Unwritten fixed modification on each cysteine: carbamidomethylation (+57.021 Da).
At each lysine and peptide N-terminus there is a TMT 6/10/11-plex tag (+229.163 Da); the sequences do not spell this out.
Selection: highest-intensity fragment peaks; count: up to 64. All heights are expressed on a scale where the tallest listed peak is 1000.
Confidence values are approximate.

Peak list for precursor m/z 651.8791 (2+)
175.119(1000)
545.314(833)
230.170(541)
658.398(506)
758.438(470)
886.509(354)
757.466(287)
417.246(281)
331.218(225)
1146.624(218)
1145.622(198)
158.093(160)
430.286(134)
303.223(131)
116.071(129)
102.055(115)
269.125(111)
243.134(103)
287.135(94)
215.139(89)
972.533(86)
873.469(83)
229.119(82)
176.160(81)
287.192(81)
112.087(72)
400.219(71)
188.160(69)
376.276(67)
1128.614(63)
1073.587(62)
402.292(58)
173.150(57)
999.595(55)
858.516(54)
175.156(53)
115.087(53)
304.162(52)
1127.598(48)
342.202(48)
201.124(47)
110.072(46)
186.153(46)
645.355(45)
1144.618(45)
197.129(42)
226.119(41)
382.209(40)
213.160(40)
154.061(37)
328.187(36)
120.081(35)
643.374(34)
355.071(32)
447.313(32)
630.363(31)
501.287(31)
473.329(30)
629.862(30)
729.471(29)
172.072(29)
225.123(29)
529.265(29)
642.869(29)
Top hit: TVDLVELER
Estimated confidence: 0.99
Modified residues: only the fixed ones
Elemental formula: C54[13C]4H100N13[15N]O19
Calculated monoisotopic mass: 1301.7394 Da
Error: +3.3 ppm
Share of listed intensity explained: 77%
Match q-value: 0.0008
Neutral mass: 1301.744 Da
Assigned peaks: y1 +R at 175.119, y2 +E at 304.162, y3 +L at 417.246, y5 +VE at 645.355, y6 +L at 758.438, y7 +D at 873.469, y8 +V at 972.533, b1 +T at 331.218, b2 +V at 430.286, b3 +D at 545.314, b4 +L at 658.398, b5 +V at 757.466, b6 +E at 886.509, b7 +L at 999.595, y1-NH3 at 158.093, y2-NH3 at 287.135, y3-NH3 at 400.219, y4-NH3 at 529.265, a1 at 303.223, a2 at 402.292, a5 at 729.471, a6 at 858.516, prec-H2O^2 at 642.869, int(DL-CO) at 201.124, int(LV) at 213.160, int(EL-CO) at 215.139, int(EL-H2O) at 225.123, int(DL) at 229.119, int(EL) at 243.134, int(VDL) at 328.187, int(LVE) at 342.202, Imm-E at 102.055, Imm-R-NH3 at 112.087, tag ion at 230.170, prec-H2O^2 M+1 at 643.374

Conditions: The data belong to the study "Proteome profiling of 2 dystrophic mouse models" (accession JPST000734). The sample analysed here came from Mus musculus. Experimental condition: strain: C57BL/6 background; material: tibialis anterior muscle; health: mixed: healthy and Duchenne muscular dystrophy models; multiplexed genotypes: wild type, mdx, mdx52 (3 mice each); fraction: IEF fraction 28. Cleavage enzyme: trypsin. MS2 spectra: HCD, acquired on Q Exactive.